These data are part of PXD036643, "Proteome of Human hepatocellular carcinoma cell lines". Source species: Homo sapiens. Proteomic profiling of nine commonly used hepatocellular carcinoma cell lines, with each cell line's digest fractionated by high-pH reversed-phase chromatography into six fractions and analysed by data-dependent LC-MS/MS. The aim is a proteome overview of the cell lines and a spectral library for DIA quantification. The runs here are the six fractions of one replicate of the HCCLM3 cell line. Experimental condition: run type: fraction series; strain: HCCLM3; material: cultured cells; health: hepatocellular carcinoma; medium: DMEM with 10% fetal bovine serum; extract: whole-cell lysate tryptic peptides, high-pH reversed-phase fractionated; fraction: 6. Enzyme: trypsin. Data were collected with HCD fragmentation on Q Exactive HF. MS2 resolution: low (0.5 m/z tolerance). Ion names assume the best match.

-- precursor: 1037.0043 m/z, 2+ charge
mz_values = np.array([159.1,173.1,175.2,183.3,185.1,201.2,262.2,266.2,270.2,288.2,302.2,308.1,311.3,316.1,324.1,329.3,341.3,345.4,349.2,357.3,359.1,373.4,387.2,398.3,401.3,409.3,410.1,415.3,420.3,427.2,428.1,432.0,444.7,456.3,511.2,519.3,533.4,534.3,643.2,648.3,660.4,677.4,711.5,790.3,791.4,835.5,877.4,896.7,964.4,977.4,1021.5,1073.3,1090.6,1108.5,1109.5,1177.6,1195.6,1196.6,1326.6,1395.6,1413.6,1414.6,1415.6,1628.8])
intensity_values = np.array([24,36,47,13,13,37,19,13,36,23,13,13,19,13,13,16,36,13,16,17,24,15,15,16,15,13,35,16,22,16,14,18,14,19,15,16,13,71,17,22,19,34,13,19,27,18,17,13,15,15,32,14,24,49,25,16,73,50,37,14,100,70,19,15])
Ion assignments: {"175.2": "y1", "262.2": "y2", "349.2": "y3", "420.3": "y4", "533.4": "y5", "677.4": "y7", "790.3": "y8", "877.4": "y9", "964.4": "y10", "1021.5": "y11", "1108.5": "y12", "1195.6": "y13", "1326.6": "y14", "1413.6": "y15", "201.2": "b2", "288.2": "b3", "359.1": "b4", "660.4": "b7", "1090.6": "y12-H2O", "183.3": "b2-H2O", "270.2": "b3-H2O", "341.3": "b4-H2O", "173.1": "a2", "519.3": "a6", "1414.6": "y15+i"}
Proposed peptide: SLSASTLSMSSGSSLGSLASSR, 99%
Modifications: none
Calculated mass: 2072.0056 Da
Matched intensity: 53%
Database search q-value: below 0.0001
Measured neutral mass: 2071.994 Da
Stretches of unproven order: S1-L2, S5-L7, G16-S17